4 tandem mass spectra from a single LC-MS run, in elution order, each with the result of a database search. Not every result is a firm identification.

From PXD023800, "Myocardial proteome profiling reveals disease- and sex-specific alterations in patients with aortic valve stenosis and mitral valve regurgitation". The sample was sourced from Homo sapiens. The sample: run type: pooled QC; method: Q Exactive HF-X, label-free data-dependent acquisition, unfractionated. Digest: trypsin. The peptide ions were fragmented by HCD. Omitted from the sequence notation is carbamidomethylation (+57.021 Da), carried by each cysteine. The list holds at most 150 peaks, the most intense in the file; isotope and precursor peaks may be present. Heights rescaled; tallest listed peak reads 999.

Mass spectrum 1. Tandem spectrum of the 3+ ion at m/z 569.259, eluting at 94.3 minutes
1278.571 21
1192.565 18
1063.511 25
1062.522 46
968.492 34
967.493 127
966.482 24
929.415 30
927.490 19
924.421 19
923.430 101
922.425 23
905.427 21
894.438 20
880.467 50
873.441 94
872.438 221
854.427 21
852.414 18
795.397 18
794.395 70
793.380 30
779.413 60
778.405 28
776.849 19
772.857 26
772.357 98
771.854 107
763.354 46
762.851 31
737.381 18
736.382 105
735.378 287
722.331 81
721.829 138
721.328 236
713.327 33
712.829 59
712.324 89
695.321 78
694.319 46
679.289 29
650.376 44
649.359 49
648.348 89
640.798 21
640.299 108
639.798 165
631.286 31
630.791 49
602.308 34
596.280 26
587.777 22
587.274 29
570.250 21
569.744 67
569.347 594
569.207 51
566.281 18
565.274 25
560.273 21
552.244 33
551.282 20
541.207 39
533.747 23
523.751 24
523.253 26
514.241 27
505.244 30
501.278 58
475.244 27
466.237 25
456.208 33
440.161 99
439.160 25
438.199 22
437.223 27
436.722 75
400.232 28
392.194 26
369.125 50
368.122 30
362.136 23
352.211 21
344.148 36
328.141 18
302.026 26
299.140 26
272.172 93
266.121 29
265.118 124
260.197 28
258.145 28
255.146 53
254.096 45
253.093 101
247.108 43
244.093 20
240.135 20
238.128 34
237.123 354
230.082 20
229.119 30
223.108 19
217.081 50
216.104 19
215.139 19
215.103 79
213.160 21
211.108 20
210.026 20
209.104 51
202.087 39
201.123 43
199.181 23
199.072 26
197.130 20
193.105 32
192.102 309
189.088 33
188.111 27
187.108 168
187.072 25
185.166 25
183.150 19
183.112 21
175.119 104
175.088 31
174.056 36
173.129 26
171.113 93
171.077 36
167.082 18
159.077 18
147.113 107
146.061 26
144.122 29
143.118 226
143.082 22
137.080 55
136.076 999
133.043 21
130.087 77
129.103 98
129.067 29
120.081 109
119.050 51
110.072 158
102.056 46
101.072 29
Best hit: YTYSEW(+3.99)HSFTQPR
P(correct): 90%
Explained intensity: 49%; Cleavages seen: 11 of 12
Marked peaks:
m/z 175.119: y1
m/z 272.172: y2
m/z 400.232: y3
m/z 501.278: y4
m/z 648.348: y5
m/z 735.378: y6
m/z 872.438: y7
m/z 436.722: y7²⁺
m/z 596.280: y9²⁺
m/z 639.798: y10²⁺
m/z 721.328: y11²⁺
m/z 771.854: y12²⁺
m/z 265.118: b2
m/z 255.146: y2-NH3
m/z 854.427: y7-H2O
m/z 587.274: y9-H2O²⁺
m/z 630.791: y10-H2O²⁺
m/z 712.324: y11-H2O²⁺
m/z 762.851: y12-H2O²⁺
m/z 247.108: b2-H2O
m/z 237.123: a2
m/z 189.088: int. SE-CO
m/z 199.072: int. SE-H2O
m/z 217.081: int. SE
m/z 328.141: int. W(+3.99)H
m/z 101.072: imm(Q)
m/z 102.056: imm(E)
m/z 110.072: imm(H)
m/z 120.081: imm(F)
m/z 136.076: imm(Y)
m/z 137.080: imm(Y)+i
m/z 238.128: a2+i
m/z 266.121: b2+i
m/z 437.223: y7²⁺+i
m/z 587.777: y9-H2O²⁺+i
m/z 640.299: y10²⁺+i
m/z 640.798: y10²⁺+2i
m/z 712.829: y11-H2O²⁺+i
m/z 713.327: y11-H2O²⁺+2i
m/z 721.829: y11²⁺+i
m/z 722.331: y11²⁺+2i
m/z 736.382: y6+i
m/z 737.381: y6+2i
m/z 763.354: y12-H2O²⁺+i
m/z 772.357: y12²⁺+i
m/z 772.857: y12²⁺+2i
m/z 873.441: y7+i

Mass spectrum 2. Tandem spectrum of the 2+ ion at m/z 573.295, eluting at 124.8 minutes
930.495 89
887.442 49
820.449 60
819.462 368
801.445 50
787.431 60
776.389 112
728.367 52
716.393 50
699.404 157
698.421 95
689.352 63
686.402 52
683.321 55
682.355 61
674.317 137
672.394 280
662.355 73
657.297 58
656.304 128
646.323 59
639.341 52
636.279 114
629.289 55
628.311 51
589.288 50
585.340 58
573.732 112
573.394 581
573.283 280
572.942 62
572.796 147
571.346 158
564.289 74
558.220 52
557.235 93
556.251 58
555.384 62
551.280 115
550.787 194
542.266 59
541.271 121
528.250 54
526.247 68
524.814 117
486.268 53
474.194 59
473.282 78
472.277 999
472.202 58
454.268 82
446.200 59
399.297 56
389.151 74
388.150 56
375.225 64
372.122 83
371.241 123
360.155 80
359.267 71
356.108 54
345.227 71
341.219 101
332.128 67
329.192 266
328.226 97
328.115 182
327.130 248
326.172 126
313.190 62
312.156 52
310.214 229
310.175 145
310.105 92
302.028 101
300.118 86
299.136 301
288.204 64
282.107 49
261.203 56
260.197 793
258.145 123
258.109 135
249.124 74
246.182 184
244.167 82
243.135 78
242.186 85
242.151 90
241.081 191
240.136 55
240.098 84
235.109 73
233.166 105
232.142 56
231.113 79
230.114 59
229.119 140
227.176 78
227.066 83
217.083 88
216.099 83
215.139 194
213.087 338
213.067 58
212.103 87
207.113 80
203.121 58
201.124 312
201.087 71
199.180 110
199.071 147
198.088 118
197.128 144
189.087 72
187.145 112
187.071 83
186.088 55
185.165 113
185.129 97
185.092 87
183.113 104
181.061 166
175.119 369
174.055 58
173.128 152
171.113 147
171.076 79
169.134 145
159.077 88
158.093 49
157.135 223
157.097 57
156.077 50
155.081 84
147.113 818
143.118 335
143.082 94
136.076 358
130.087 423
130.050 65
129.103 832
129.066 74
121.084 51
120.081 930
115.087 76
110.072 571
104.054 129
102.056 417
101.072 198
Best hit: NTE(-18.01)FTVPDLK
P(correct): 80%
Other possibilities: NT(-18.01)EFTVPDLK (confidence 10%)
Positional isomers that this scan does not fully resolve.
Marked peaks (best match):
m/z 147.113: y1
m/z 260.197: y2
m/z 375.225: y3
m/z 472.277: y4
m/z 571.346: y5
m/z 672.394: y6
m/z 819.462: y7
m/z 930.495: y8
m/z 216.099: b2
m/z 327.130: b3
m/z 674.317: b6
m/z 129.103: y1-H2O
m/z 130.087: y1-NH3
m/z 242.186: y2-H2O
m/z 454.268: y4-H2O
m/z 801.445: y7-H2O
m/z 198.088: b2-H2O
m/z 199.071: b2-NH3
m/z 310.105: b3-NH3
m/z 557.235: b5-H2O
m/z 558.220: b5-NH3
m/z 656.304: b6-H2O
m/z 299.136: a3
m/z 646.323: a6
m/z 564.289: parent-H2O²⁺
m/z 312.156: int. VPD
m/z 326.172: int. PDL
m/z 360.155: int. TE(-18.01)F
m/z 120.081: imm(F)
m/z 121.084: imm(F)+i
m/z 261.203: y2+i
m/z 473.282: y4+i

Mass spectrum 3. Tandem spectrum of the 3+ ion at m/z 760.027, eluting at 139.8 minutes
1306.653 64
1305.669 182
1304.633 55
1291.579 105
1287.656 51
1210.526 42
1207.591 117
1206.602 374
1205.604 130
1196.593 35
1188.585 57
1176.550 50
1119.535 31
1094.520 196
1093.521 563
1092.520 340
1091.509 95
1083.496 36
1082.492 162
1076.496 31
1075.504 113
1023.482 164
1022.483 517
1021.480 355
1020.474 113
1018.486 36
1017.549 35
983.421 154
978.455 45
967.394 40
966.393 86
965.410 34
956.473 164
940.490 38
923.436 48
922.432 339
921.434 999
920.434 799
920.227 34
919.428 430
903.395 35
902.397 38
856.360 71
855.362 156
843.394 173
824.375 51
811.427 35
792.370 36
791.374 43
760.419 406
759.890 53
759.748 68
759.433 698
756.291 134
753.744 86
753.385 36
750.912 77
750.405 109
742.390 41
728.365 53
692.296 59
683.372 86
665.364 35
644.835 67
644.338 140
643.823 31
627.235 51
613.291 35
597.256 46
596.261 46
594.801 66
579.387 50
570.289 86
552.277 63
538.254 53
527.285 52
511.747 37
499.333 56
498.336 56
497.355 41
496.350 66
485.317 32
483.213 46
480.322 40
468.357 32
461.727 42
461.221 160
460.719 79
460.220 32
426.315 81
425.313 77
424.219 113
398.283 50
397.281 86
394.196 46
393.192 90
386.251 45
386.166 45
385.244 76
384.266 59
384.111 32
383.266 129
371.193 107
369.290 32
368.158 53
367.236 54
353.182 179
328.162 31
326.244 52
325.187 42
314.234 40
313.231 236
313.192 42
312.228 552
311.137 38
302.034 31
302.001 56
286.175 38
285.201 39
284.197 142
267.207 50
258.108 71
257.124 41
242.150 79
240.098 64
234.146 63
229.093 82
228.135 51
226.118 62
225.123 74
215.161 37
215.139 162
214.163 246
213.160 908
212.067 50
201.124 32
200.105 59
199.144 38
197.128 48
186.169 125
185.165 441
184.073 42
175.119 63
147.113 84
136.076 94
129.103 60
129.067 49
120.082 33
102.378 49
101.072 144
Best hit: ELQAQLQEQQVQVEM(+15.99)DMSK
P(correct): 45%
Other possibilities: ELQAQLQEQQVQVEMDM(+15.99)SK (confidence 40%)
Positional isomers that this scan does not fully resolve.
Marked peaks (best match):
m/z 147.113: y1
m/z 234.146: y2
m/z 756.291: y6
m/z 855.362: y7
m/z 983.421: y8
m/z 1082.492: y9
m/z 1018.486: y17²⁺
m/z 371.193: b3
m/z 570.289: b5
m/z 683.372: b6
m/z 811.427: b7
m/z 1196.593: b10
m/z 129.103: y1-H2O
m/z 692.296: y6-CH4SO
m/z 965.410: y8-H2O
m/z 966.393: y8-NH3
m/z 483.213: y8-H2O²⁺
m/z 597.256: y10-NH3²⁺
m/z 225.123: b2-H2O
m/z 353.182: b3-H2O
m/z 424.219: b4-H2O
m/z 552.277: b5-H2O
m/z 665.364: b6-H2O
m/z 215.139: a2
m/z 101.072: imm(Q)
m/z 856.360: y7+i
m/z 967.394: y8-NH3+i
m/z 1083.496: y9+i

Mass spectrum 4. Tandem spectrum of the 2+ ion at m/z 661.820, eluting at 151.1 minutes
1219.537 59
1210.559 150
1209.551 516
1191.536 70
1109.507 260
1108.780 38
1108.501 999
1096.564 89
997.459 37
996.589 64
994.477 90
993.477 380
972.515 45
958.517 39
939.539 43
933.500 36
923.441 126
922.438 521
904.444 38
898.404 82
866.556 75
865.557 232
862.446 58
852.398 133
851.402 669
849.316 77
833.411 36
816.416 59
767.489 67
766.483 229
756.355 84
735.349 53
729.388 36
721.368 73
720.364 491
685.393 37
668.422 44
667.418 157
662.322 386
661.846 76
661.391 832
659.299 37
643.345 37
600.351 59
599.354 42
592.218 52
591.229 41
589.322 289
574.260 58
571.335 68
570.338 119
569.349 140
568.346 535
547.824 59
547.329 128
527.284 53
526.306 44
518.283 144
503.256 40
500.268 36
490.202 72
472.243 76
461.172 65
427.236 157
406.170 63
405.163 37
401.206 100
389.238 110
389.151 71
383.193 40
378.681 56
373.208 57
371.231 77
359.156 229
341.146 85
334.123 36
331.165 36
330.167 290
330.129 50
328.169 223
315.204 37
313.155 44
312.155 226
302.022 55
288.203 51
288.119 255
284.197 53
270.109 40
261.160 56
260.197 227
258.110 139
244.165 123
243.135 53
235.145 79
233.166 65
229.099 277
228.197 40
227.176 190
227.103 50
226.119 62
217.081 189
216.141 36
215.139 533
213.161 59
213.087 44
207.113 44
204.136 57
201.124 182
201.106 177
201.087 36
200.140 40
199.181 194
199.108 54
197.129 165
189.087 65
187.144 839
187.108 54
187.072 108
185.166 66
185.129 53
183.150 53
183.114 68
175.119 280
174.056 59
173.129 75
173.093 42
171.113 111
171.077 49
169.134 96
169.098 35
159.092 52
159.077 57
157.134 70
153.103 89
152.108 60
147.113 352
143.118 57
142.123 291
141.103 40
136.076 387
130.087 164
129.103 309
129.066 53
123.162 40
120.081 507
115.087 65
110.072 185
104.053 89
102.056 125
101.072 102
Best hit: ITDAAMMAEELK
P(correct): 99%
Explained intensity: 49%; Cleavages seen: 11 of 11
Marked peaks:
m/z 147.113: y1
m/z 260.197: y2
m/z 389.238: y3
m/z 518.283: y4
m/z 589.322: y5
m/z 720.364: y6
m/z 851.402: y7
m/z 922.438: y8
m/z 993.477: y9
m/z 1108.501: y10
m/z 1209.551: y11
m/z 215.139: b2
m/z 330.167: b3
m/z 401.206: b4
m/z 472.243: b5
m/z 129.103: y1-H2O
m/z 130.087: y1-NH3
m/z 371.231: y3-H2O
m/z 500.268: y4-H2O
m/z 1191.536: y11-H2O
m/z 197.129: b2-H2O
m/z 312.155: b3-H2O
m/z 383.193: b4-H2O
m/z 187.144: a2
m/z 373.208: a4
m/z 159.077: int. DA-CO
m/z 173.093: int. AE-CO
m/z 187.072: int. DA
m/z 189.087: int. TD-CO
m/z 201.087: int. AE
m/z 217.081: int. TD
m/z 243.135: int. EL
m/z 258.110: int. DAA
m/z 270.109: int. TDA-H2O
m/z 288.119: int. TDA
m/z 330.129: int. AEE
m/z 334.123: int. AMM
m/z 359.156: int. TDAA
m/z 389.151: int. DAAM
m/z 405.163: int. AAMM
m/z 461.172: int. MAEE
m/z 102.056: imm(E)
m/z 104.053: imm(M)
m/z 216.141: b2+i
m/z 313.155: b3-H2O+i
m/z 721.368: y6+i
m/z 923.441: y8+i
m/z 994.477: y9+i
m/z 1109.507: y10+i
m/z 1210.559: y11+i